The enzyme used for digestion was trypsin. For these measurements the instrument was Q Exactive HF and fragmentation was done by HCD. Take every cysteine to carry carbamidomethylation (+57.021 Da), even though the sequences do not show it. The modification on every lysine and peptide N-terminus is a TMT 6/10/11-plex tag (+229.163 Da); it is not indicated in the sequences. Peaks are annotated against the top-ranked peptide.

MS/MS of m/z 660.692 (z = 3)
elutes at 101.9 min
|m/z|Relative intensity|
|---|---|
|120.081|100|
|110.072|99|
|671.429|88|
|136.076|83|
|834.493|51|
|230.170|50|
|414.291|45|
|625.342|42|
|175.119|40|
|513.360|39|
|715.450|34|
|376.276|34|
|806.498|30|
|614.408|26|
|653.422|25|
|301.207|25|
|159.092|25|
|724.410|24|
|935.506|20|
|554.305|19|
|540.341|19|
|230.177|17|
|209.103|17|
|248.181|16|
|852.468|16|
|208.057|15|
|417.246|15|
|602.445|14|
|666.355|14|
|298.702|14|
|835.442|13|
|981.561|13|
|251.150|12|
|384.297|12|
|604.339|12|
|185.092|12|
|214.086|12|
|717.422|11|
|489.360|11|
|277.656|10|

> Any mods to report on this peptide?
Yes, the peptide is modified: oxidation on M8.

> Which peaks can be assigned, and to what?
F immonium = 120.081 | H immonium = 110.072 | b(5) = 671.429 | Y immonium = 136.076 | b(6) = 834.493 | whole tag = 230.170 | b(2) = 414.291 | y(5) = 625.342 | y(1) = 175.119 | b(3) = 513.360 | a(6) = 806.498 | b(4) = 614.408 | b(5)-18 = 653.422 | b(1) = 301.207 | y(6) = 724.410 | y(8)-64 = 935.506 | y(4) = 554.305 | internal AH = 209.103 | y(7) = 852.468 | y(3) = 417.246 | y(7)-17 = 835.442 | b(7) = 981.561 | internal HL = 251.150 | y(4)^2+ = 277.656

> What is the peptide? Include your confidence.
ALVTGYFM[Oxidation]QVAHLER
Confidence in the match: 99%

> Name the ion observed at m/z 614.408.
The annotation at m/z 614.408 is b(4), which stands for the first 4 residues (ALVT), charge 1+.

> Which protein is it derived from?
ATP-dependent RNA helicase DHX15 (DHX15, O43143), residues 692 to 706.

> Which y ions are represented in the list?
y1, y3, y4, y5, y6 and y7.